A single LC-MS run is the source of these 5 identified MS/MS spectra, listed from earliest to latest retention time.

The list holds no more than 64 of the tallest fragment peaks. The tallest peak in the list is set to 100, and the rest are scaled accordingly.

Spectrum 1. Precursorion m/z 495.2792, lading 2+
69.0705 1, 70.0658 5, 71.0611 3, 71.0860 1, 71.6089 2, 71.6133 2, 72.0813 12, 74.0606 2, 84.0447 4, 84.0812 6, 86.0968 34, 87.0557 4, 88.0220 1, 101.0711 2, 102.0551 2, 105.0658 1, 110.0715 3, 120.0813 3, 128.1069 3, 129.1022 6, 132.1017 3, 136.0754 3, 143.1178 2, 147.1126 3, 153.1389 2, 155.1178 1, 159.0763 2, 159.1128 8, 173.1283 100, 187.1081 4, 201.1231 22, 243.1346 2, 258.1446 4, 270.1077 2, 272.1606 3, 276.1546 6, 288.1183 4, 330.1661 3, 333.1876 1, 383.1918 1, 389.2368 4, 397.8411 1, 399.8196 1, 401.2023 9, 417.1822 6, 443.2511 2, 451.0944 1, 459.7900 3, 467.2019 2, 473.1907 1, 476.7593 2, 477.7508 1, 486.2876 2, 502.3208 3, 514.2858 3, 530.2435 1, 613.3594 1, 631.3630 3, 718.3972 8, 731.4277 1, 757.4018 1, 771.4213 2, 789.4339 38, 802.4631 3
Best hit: SIASELIEK
Confidence: 99%
Mods: none | Chemical formula: C43H76N10O16 | Protein: Myeloid differentiation primary response protein MyD88 (MYD88, Q99836) | Residues: 206-214 | Precursor neutral mass: 988.544 Da
Assignments:
69.0705 1 [n/a], 70.0658 5 [n/a], 71.0611 3 [n/a], 71.0860 1 [n/a], 71.6089 2 [n/a], 71.6133 2 [n/a], 72.0813 12 [n/a], 74.0606 2 [n/a], 84.0447 4 [imm(E-H2O)], 84.0812 6 [imm(K-NH3)], 86.0968 34 [imm(L/I)], 87.0557 4 [n/a], 88.0220 1 [n/a], 101.0711 2 [n/a], 102.0551 2 [imm(E)], 105.0658 1 [n/a], 110.0715 3 [n/a], 120.0813 3 [n/a], 128.1069 3 [n/a], 129.1022 6 [y1-H2O], 132.1017 3 [n/a], 136.0754 3 [n/a], 143.1178 2 [n/a], 147.1126 3 [y1], 153.1389 2 [n/a], 155.1178 1 [n/a], 159.0763 2 [internal AS], 159.1128 8 [n/a], 173.1283 100 [a2], 187.1081 4 [n/a], 201.1231 22 [b2], 243.1346 2 [internal EL], 258.1446 4 [y2-H2O], 270.1077 2 [internal ASE-H2O], 272.1606 3 [b3], 276.1546 6 [y2], 288.1183 4 [internal ASE], 330.1661 3 [internal SEL], 333.1876 1 [n/a], 383.1918 1 [n/a], 389.2368 4 [y3], 397.8411 1 [n/a], 399.8196 1 [n/a], 401.2023 9 [internal IASE], 417.1822 6 [n/a], 443.2511 2 [y8-NH3++], 451.0944 1 [n/a], 459.7900 3 [n/a], 467.2019 2 [n/a], 473.1907 1 [n/a], 476.7593 2 [n/a], 477.7508 1 [n/a], 486.2876 2 [n/a], 502.3208 3 [y4], 514.2858 3 [n/a], 530.2435 1 [n/a], 613.3594 1 [y5-H2O], 631.3630 3 [y5], 718.3972 8 [y6], 731.4277 1 [n/a], 757.4018 1 [n/a], 771.4213 2 [y7-H2O], 789.4339 38 [y7], 802.4631 3 [n/a]

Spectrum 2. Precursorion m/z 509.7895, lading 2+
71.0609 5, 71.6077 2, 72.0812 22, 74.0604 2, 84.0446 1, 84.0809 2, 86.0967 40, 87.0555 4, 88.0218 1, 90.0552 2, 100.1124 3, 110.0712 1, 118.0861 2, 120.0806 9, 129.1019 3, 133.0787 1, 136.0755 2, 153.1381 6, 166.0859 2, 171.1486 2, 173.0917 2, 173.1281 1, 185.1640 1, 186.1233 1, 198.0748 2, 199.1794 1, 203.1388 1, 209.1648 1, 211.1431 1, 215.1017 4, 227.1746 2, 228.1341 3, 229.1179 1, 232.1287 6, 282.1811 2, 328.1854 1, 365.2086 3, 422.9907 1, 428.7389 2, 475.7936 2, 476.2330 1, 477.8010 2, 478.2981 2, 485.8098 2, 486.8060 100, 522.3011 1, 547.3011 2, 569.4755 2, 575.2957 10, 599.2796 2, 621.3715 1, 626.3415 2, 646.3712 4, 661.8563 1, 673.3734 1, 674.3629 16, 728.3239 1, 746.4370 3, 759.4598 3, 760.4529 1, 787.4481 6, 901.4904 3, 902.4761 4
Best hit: RTSMVVLNV
Confidence: 98%
Mods: none | Chemical formula: C43H79N13O13S | Protein: Supervillin (SVIL, O95425) | Residues: 1909-1917 | Precursor neutral mass: 1017.564 Da
Assignments:
71.0609 5 [n/a], 71.6077 2 [n/a], 72.0812 22 [imm(V)], 74.0604 2 [imm(T)], 84.0446 1 [n/a], 84.0809 2 [n/a], 86.0967 40 [imm(L/I)], 87.0555 4 [imm(N)], 88.0218 1 [n/a], 90.0552 2 [n/a], 100.1124 3 [n/a], 110.0712 1 [n/a], 118.0861 2 [y1], 120.0806 9 [n/a], 129.1019 3 [n/a], 133.0787 1 [n/a], 136.0755 2 [n/a], 153.1381 6 [n/a], 166.0859 2 [n/a], 171.1486 2 [n/a], 173.0917 2 [n/a], 173.1281 1 [n/a], 185.1640 1 [n/a], 186.1233 1 [n/a], 198.0748 2 [n/a], 199.1794 1 [n/a], 203.1388 1 [n/a], 209.1648 1 [n/a], 211.1431 1 [n/a], 215.1017 4 [y2-NH3], 227.1746 2 [n/a], 228.1341 3 [n/a], 229.1179 1 [n/a], 232.1287 6 [y2], 282.1811 2 [n/a], 328.1854 1 [y3-NH3], 365.2086 3 [n/a], 422.9907 1 [n/a], 428.7389 2 [n/a], 475.7936 2 [n/a], 476.2330 1 [n/a], 477.8010 2 [n/a], 478.2981 2 [n/a], 485.8098 2 [n/a], 486.8060 100 [n/a], 522.3011 1 [n/a], 547.3011 2 [a5], 569.4755 2 [n/a], 575.2957 10 [b5], 599.2796 2 [n/a], 621.3715 1 [n/a], 626.3415 2 [n/a], 646.3712 4 [a6], 661.8563 1 [n/a], 673.3734 1 [n/a], 674.3629 16 [b6], 728.3239 1 [n/a], 746.4370 3 [n/a], 759.4598 3 [n/a], 760.4529 1 [n/a], 787.4481 6 [b7], 901.4904 3 [b8], 902.4761 4 [n/a]

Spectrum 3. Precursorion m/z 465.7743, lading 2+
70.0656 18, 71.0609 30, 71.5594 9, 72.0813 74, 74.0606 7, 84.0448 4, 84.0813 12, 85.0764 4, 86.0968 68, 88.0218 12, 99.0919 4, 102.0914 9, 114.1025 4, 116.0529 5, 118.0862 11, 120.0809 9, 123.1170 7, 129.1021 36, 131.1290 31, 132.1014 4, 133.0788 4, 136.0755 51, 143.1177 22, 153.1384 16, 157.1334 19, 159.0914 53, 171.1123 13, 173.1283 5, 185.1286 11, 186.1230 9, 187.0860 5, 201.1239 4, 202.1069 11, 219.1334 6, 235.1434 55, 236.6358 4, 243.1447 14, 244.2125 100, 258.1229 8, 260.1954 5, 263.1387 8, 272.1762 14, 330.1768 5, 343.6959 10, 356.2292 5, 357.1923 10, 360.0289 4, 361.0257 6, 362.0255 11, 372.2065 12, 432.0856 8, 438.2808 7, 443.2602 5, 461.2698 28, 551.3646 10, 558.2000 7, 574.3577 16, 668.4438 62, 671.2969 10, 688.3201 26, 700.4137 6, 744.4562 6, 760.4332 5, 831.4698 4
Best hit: VAWIGGKSL
Confidence: 99%
Mods: none | Chemical formula: C44H71N11O11 | Protein: Transmembrane protein 263 (TMEM263, Q8WUH6) | Residues: 57-65 | Precursor neutral mass: 929.534 Da
Assignments:
70.0656 18 [n/a], 71.0609 30 [n/a], 71.5594 9 [n/a], 72.0813 74 [imm(V)], 74.0606 7 [n/a], 84.0448 4 [n/a], 84.0813 12 [imm(K-NH3)], 85.0764 4 [n/a], 86.0968 68 [imm(L/I)], 88.0218 12 [n/a], 99.0919 4 [n/a], 102.0914 9 [n/a], 114.1025 4 [n/a], 116.0529 5 [n/a], 118.0862 11 [n/a], 120.0809 9 [n/a], 123.1170 7 [n/a], 129.1021 36 [n/a], 131.1290 31 [n/a], 132.1014 4 [y1], 133.0788 4 [n/a], 136.0755 51 [n/a], 143.1177 22 [a2], 153.1384 16 [n/a], 157.1334 19 [n/a], 159.0914 53 [imm(W)], 171.1123 13 [b2], 173.1283 5 [n/a], 185.1286 11 [n/a], 186.1230 9 [n/a], 187.0860 5 [n/a], 201.1239 4 [y2-H2O], 202.1069 11 [n/a], 219.1334 6 [y2], 235.1434 55 [n/a], 236.6358 4 [n/a], 243.1447 14 [internal GGK], 244.2125 100 [n/a], 258.1229 8 [n/a], 260.1954 5 [n/a], 263.1387 8 [n/a], 272.1762 14 [n/a], 330.1768 5 [internal GGKS], 343.6959 10 [n/a], 356.2292 5 [internal IGGK], 357.1923 10 [b3], 360.0289 4 [n/a], 361.0257 6 [n/a], 362.0255 11 [n/a], 372.2065 12 [y7-NH3++], 432.0856 8 [n/a], 438.2808 7 [n/a], 443.2602 5 [y5-H2O], 461.2698 28 [y5], 551.3646 10 [n/a], 558.2000 7 [n/a], 574.3577 16 [y6], 668.4438 62 [n/a], 671.2969 10 [n/a], 688.3201 26 [n/a], 700.4137 6 [n/a], 744.4562 6 [n/a], 760.4332 5 [y7], 831.4698 4 [y8]

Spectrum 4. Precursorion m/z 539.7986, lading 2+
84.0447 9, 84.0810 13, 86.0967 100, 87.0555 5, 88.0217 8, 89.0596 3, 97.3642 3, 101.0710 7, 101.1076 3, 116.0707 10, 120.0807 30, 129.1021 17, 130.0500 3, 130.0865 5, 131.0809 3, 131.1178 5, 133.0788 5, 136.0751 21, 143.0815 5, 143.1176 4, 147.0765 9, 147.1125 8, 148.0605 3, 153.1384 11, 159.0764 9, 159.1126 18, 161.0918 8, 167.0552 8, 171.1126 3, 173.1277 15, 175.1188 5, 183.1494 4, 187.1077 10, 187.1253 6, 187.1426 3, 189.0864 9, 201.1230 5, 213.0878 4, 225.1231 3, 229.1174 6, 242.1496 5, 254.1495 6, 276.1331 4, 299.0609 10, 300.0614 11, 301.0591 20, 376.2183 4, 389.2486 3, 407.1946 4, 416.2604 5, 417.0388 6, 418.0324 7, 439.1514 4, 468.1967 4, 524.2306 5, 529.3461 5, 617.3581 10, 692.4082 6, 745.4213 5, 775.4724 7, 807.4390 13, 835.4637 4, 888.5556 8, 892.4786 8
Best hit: GTLDYILQR
Confidence: 90%
Mods: none | Chemical formula: C48H79N13O15 | Precursor neutral mass: 1077.583 Da
Assignments:
84.0447 9 [imm(Q-NH3)], 84.0810 13 [n/a], 86.0967 100 [imm(L/I)], 87.0555 5 [n/a], 88.0217 8 [n/a], 89.0596 3 [n/a], 97.3642 3 [n/a], 101.0710 7 [imm(Q)], 101.1076 3 [n/a], 116.0707 10 [n/a], 120.0807 30 [n/a], 129.1021 17 [n/a], 130.0500 3 [n/a], 130.0865 5 [n/a], 131.0809 3 [a2], 131.1178 5 [n/a], 133.0788 5 [n/a], 136.0751 21 [imm(Y)], 143.0815 5 [n/a], 143.1176 4 [n/a], 147.0765 9 [n/a], 147.1125 8 [n/a], 148.0605 3 [n/a], 153.1384 11 [n/a], 159.0764 9 [b2], 159.1126 18 [n/a], 161.0918 8 [n/a], 167.0552 8 [n/a], 171.1126 3 [n/a], 173.1277 15 [n/a], 175.1188 5 [y1], 183.1494 4 [n/a], 187.1077 10 [n/a], 187.1253 6 [n/a], 187.1426 3 [n/a], 189.0864 9 [n/a], 201.1230 5 [n/a], 213.0878 4 [n/a], 225.1231 3 [n/a], 229.1174 6 [n/a], 242.1496 5 [n/a], 254.1495 6 [b3-H2O], 276.1331 4 [n/a], 299.0609 10 [n/a], 300.0614 11 [n/a], 301.0591 20 [n/a], 376.2183 4 [n/a], 389.2486 3 [n/a], 407.1946 4 [n/a], 416.2604 5 [y3], 417.0388 6 [n/a], 418.0324 7 [n/a], 439.1514 4 [n/a], 468.1967 4 [n/a], 524.2306 5 [n/a], 529.3461 5 [y4], 617.3581 10 [n/a], 692.4082 6 [y5], 745.4213 5 [n/a], 775.4724 7 [n/a], 807.4390 13 [y6], 835.4637 4 [n/a], 888.5556 8 [n/a], 892.4786 8 [n/a]

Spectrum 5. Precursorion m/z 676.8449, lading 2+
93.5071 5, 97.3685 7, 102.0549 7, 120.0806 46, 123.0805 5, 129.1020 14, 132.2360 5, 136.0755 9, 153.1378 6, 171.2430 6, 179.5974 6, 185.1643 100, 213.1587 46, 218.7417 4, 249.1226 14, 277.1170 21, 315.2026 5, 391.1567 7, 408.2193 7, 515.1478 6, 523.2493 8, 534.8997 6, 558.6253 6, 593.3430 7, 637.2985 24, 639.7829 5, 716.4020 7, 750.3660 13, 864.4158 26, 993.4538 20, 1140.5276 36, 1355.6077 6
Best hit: VIFENINDNFK
Confidence: 99%
Mods: none | Chemical formula: C62H93N15O19 | Protein: Armadillo repeat-containing X-linked protein 3 (ARMCX3, Q9UH62) | Residues: 307-317 | Precursor neutral mass: 1351.675 Da
Assignments:
93.5071 5 [n/a], 97.3685 7 [n/a], 102.0549 7 [imm(E)], 120.0806 46 [imm(F)], 123.0805 5 [n/a], 129.1020 14 [y1-H2O], 132.2360 5 [n/a], 136.0755 9 [n/a], 153.1378 6 [n/a], 171.2430 6 [n/a], 179.5974 6 [n/a], 185.1643 100 [a2], 213.1587 46 [b2], 218.7417 4 [n/a], 249.1226 14 [internal FE-CO], 277.1170 21 [internal FE], 315.2026 5 [n/a], 391.1567 7 [internal FEN], 408.2193 7 [y3], 515.1478 6 [n/a], 523.2493 8 [y4], 534.8997 6 [n/a], 558.6253 6 [n/a], 593.3430 7 [n/a], 637.2985 24 [y5], 639.7829 5 [n/a], 716.4020 7 [b6], 750.3660 13 [y6], 864.4158 26 [y7], 993.4538 20 [y8], 1140.5276 36 [y9], 1355.6077 6 [n/a]

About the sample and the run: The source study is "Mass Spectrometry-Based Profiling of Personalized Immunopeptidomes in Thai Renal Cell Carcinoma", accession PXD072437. This one is from Homo sapiens. The sample: material: kidney tumour tissue; clinical group: renal cell carcinoma; extract: HLA class I immunopeptides (W6/32 immunoprecipitation); fraction: 4. These are peptides measured without any protease digest. Tandem mass spectra were obtained on Q Exactive HF.